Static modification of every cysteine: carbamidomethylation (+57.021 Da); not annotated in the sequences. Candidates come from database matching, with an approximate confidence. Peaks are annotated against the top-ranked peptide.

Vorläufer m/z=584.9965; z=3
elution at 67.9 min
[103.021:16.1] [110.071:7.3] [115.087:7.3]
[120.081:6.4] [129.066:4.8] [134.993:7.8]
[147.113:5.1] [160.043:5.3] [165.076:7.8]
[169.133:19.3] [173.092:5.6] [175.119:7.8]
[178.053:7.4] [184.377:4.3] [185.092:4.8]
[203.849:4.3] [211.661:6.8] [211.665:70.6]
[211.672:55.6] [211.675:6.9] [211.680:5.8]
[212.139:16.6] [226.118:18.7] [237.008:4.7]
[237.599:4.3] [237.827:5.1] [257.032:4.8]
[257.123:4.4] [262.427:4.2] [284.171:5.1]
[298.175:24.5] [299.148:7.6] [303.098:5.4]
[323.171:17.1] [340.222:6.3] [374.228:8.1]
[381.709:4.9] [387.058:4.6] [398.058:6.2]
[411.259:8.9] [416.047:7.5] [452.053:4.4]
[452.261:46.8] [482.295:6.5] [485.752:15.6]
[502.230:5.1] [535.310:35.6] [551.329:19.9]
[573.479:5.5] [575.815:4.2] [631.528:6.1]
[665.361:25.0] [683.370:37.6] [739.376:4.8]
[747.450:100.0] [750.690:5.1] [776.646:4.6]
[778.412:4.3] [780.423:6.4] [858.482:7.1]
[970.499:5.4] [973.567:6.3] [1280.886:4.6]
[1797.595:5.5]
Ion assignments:
  147.11 y1 +K
  284.17 y2 +H
  452.26 y4 +PA
  551.33 y5 +V
  747.45 y7 +PV
  374.23 y7^2
  535.31 y10^2 +PPQ
  185.09 b2 +SP
  298.18 b3 +L
  411.26 b4 +L
  482.30 b5 +A
  683.37 b8 +GGS
  780.42 b9 +P
  858.48 y8-17
  665.36 b8-18
  129.07 internal AG
  226.12 internal PQ
  323.17 internal PPQ
  110.07 imm(H)
Match: SPLLAGGSPPQPVVPAHK as its M+1 isotope
Confidence: fairly confident
Mods: none
Molecular formula: C80H130N22O22
Intensity explained: 49%
Cleavages seen: 11 of 17
From protein: Nucleoporin NUP35 (NUP35, Q8NFH5)
Location: 66-83
Protein's organism: Homo sapiens
Stretches of unproven order: S1-P2, G6-S8, P10-Q11, P12-V13, P15-A16

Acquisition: Sample: Homo sapiens. Conditions of this sample: strain: U2OS; material: cells; extract: SUMO-modified peptides enriched; method: Q Exactive HF, unfractionated; fraction: unfractionated. The digesting enzyme was trypsin. The fragments were produced by HCD.